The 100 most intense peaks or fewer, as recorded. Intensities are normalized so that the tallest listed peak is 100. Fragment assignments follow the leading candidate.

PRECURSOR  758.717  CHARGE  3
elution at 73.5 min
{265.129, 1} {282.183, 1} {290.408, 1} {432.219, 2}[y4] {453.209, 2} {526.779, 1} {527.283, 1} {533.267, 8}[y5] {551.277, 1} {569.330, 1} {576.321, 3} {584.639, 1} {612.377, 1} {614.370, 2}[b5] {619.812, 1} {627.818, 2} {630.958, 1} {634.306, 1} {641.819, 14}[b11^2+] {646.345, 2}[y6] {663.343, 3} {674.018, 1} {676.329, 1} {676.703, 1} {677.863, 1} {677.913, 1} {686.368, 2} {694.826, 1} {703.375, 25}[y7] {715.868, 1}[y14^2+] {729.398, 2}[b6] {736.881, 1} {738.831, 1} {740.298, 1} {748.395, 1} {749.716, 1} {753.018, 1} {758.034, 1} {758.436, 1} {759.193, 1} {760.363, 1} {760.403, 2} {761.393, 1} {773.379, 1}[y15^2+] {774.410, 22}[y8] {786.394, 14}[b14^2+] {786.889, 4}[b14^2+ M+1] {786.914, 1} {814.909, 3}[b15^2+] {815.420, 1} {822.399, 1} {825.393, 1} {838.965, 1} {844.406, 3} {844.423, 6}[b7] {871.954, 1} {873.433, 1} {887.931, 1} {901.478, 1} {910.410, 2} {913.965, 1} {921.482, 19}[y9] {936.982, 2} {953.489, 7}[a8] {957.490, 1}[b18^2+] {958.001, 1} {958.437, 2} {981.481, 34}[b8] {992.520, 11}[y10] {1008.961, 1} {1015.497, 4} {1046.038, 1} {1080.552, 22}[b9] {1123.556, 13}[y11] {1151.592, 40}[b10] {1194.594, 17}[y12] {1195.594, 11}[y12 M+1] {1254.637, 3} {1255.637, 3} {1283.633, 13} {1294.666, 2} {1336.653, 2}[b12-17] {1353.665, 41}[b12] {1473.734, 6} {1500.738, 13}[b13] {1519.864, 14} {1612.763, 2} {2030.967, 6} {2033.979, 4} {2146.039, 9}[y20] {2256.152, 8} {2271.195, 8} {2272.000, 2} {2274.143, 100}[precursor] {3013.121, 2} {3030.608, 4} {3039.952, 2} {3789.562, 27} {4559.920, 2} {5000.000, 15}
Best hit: KIC(+57.02)VLDDHVAMAFAGLTADAR (confident)
Backbone bonds with an ion: 15 of 20
Observed mass: 2273.129 Da
Order taken from the database: I2-L5, D19-R21

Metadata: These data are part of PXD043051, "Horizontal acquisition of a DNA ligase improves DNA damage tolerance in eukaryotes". The biological source of the sample is Adineta vaga. Sample conditions: material: whole animal soluble protein extract. Digestion: trypsin. Source instrument: timsTOF Pro.